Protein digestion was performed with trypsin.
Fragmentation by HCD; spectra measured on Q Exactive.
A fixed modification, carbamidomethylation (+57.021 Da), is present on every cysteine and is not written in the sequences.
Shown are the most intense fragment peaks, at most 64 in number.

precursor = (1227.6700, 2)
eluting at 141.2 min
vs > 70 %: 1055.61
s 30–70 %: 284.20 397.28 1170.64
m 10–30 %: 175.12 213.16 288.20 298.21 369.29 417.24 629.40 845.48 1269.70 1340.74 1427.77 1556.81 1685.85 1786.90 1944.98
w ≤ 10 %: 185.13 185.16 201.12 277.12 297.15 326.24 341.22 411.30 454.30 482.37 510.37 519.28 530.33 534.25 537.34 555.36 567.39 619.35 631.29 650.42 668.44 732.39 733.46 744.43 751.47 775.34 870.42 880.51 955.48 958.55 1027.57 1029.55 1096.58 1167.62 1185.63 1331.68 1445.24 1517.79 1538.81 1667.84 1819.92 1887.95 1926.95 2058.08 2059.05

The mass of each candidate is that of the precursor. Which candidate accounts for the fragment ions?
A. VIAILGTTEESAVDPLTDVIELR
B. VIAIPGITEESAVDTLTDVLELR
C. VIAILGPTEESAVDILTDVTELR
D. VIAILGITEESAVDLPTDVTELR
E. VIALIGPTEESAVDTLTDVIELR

(A)
The number of matched b and y ions is 27 for A, 12 for B, 12 for C, 12 for D and 16 for E.

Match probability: 99%
Assigned peaks: y1 175.12; internal IA 185.13; a2 185.16; b2 213.16; b3 284.20; y2 288.20; internal IAI 298.21; a4 369.29; b4 397.28; internal IAIL 411.30; y3 417.24; b5 510.37; y4 530.33; b6 567.39; y5 629.40; b7-H2O 650.42; b7 668.44; y6 744.43; b8-H2O 751.47; y7 845.48; b9-H2O 880.51; y8 958.55; b10 1027.57; y9 1055.61; b11-H2O 1096.58; b12-H2O 1167.62; y10 1170.64; b12 1185.63; y11 1269.70; y12 1340.74; y13 1427.77; y14-H2O 1538.81; y14 1556.81; y15-H2O 1667.84; y15 1685.85; y16 1786.90; y17 1887.95; y18-H2O 1926.95; y18 1944.98; y19 2058.08